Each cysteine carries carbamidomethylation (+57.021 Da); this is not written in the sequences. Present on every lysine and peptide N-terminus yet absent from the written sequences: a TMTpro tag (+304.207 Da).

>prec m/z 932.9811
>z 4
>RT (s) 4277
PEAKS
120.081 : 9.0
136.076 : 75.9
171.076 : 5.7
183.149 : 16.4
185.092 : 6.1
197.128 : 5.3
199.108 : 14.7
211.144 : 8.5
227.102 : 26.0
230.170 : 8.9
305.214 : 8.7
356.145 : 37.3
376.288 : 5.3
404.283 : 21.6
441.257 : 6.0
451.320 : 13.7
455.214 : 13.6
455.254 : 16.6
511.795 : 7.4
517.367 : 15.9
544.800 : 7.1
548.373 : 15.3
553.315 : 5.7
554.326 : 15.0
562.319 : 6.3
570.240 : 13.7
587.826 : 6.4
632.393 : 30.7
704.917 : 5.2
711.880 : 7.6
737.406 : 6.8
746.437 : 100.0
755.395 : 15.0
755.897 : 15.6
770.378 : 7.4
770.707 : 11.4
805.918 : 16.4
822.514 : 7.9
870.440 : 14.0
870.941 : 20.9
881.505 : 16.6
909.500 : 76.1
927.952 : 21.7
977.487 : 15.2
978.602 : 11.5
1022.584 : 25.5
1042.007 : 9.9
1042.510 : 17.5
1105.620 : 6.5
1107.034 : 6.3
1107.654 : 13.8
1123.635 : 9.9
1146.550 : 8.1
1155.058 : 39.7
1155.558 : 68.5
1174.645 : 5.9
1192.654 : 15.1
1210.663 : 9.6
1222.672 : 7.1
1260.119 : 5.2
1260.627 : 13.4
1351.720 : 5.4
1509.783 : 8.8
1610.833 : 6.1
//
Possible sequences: {"VLDNYLTSPLPEEVDETSAEDEGVSQRK": "almost certain, 99%"}
Calculated mass: 3727.8925 Da
Error: +0.7 ppm
Explained intensity: 88%
From protein: Chloride intracellular channel protein 1 (CLIC1, O00299)
Position in protein: 139-166
Organism: Homo sapiens
Neutral mass: 3727.895 Da
Assignments:
m/z 136.08: immonium Y
m/z 183.15: int. PL-CO
m/z 185.09: int. SP
m/z 199.11: int. PE-CO
m/z 211.14: int. PL
m/z 227.10: int. PE
m/z 305.21: cleaved tag
m/z 356.15: int. PEE
m/z 376.29: a1
m/z 404.28: b1
m/z 451.32: y1
m/z 455.21: int. PEEV
m/z 517.37: b2
m/z 554.33: y7++
m/z 570.24: int. PEEVD
m/z 632.39: b3
m/z 711.88: y10++
m/z 746.44: b4
m/z 755.40: y11++
m/z 755.90: y11++ 13C
m/z 770.38: y18+++
m/z 770.71: y18+++ 13C
m/z 805.92: y12++
m/z 822.51: y4
m/z 870.44: y13++
m/z 870.94: y13++ 13C
m/z 881.51: a5
m/z 909.50: b5
m/z 927.95: y14++
m/z 977.49: y15++
m/z 978.60: y6
m/z 1022.58: b6
m/z 1042.01: y16++
m/z 1042.51: y16++ 13C
m/z 1105.62: b7-H2O
m/z 1107.65: y7
m/z 1123.64: b7
m/z 1146.55: y18-NH3++
m/z 1155.06: y18++
m/z 1155.56: y18++ 13C
m/z 1192.65: b8-H2O
m/z 1210.66: b8
m/z 1222.67: y8
m/z 1260.12: y20++
m/z 1260.63: y20++ 13C
m/z 1351.72: y9
m/z 1509.78: y11
m/z 1610.83: y12

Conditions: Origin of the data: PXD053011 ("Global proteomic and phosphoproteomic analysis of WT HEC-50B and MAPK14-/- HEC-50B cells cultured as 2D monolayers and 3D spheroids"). Taxon: Homo sapiens. Sample details: strain: HEC-50B; material: cells; time: 12 days culture; extract: phosphopeptides (Fe-NTA enrichment); mixed conditions: wild type and MAPK14 knockout, 2D monolayer and 3D spheroid; fraction: 1. The protease here was trypsin. Data were collected with HCD fragmentation on Orbitrap Exploris 480.